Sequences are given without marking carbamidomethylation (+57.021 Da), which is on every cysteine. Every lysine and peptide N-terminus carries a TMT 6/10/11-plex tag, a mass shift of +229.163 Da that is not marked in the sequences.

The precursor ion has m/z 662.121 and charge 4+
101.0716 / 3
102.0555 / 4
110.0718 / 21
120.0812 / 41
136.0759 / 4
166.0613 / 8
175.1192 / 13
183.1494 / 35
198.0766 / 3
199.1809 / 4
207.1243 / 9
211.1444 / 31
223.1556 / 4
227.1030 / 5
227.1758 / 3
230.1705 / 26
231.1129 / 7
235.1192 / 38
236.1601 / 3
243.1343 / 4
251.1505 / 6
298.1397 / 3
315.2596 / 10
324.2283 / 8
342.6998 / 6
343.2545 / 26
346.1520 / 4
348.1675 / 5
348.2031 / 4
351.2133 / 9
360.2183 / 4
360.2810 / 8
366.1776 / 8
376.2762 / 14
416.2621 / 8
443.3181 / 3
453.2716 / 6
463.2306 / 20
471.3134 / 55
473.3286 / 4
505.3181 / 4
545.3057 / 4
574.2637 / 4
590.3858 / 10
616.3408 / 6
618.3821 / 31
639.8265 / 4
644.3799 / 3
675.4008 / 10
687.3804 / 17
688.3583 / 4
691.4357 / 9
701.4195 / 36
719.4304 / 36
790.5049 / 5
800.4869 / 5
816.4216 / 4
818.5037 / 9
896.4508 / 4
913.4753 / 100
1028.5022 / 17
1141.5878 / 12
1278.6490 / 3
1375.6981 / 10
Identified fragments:
| m/z | ion |
|---|---|
| 175.12 | y1 +R |
| 416.26 | y3 +QI |
| 545.31 | y4 +E |
| 616.34 | y5 +A |
| 687.38 | y6 +A |
| 816.42 | y7 +E |
| 913.48 | y8 +P |
| 1028.50 | y9 +D |
| 1141.59 | y10 +L |
| 1278.65 | y11 +H |
| 639.83 | y11^2 |
| 1375.70 | y12 +P |
| 688.36 | y12^2 |
| 343.25 | b1 +I |
| 471.31 | b2 +Q |
| 618.38 | b3 +F |
| 719.43 | b4 +T |
| 818.50 | b5 +V |
| 896.45 | y8-NH3 |
| 701.42 | b4-H2O |
| 800.49 | b5-H2O |
| 315.26 | a1 |
| 443.32 | a2 |
| 590.39 | a3 |
| 691.44 | a4 |
| 790.50 | a5 |
| 183.15 | internal-PL-CO |
| 199.18 | internal-LL-CO |
| 207.12 | internal-PH-CO |
| 211.14 | internal-PL |
| 223.16 | internal-HL-CO |
| 227.10 | internal-EP |
| 227.18 | internal-LL |
| 235.12 | internal-PH |
| 243.13 | internal-LE |
| 251.15 | internal-HL |
| 298.14 | internal-PEA |
| 324.23 | internal-PLL |
| 348.20 | internal-PHL |
| 366.18 | internal-HLD |
| 453.27 | internal-PLLE |
| 463.23 | internal-PHLD |
| 101.07 | Q immonium |
| 102.06 | E immonium |
| 110.07 | H immonium |
| 120.08 | F immonium |
| 230.17 | cleaved tag |
Candidates:
1. IQFTVPLLEPHLDPEAAEQIR	99%
Modified residues: only the fixed ones; Formula: C118[13C]4H194N29[15N]O35; Monoisotopic mass: 2644.4427 Da; Bonds covered: 16 of 20; Species: Mus musculus

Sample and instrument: The sample derives from Mus musculus. Experimental condition: material: skeletal muscle. The digestion used trypsin. Instrument used: Q Exactive HF.